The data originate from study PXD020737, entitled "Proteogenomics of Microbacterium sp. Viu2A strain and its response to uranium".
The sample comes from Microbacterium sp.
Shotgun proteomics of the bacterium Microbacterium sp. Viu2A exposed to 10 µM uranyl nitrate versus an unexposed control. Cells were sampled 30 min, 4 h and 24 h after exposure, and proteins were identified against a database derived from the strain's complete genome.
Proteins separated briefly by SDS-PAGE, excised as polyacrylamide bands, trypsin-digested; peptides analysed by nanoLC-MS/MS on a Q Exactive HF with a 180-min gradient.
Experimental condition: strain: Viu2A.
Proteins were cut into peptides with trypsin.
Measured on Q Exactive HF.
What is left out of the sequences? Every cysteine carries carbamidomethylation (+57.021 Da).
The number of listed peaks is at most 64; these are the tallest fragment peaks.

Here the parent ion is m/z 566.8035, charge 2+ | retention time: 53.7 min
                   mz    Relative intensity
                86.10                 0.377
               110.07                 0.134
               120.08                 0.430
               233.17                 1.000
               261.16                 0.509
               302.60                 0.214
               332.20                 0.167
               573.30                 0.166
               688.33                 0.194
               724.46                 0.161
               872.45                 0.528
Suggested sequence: FIAIDGPAGSGK 90%
PTMs: none
Elemental formula: C51H81N13O16
Precursor mass error: +0.0 ppm
Explained intensity: 87%
Bonds covered: 4 of 11
Source protein: Cytidylate kinase (cmk, A0AAD3X681)
Residues: 19-30
Identified fragments: immonium L/I at 86.10, immonium F at 120.08, a2 at 233.17, b2 at 261.16, b3 at 332.20, y7 at 573.30, y8 at 688.33, y10 at 872.45